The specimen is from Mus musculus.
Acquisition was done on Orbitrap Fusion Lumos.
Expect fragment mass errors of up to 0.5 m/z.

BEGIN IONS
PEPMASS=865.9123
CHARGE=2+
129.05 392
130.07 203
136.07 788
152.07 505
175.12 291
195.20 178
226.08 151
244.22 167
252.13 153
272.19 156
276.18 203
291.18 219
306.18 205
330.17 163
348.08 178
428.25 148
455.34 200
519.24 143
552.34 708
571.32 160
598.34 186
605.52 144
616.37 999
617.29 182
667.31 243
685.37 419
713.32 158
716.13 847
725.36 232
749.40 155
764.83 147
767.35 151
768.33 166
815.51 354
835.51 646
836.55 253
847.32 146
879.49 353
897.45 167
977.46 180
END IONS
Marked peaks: -
Best candidate: unassigned
Neutral mass: 1729.810 Da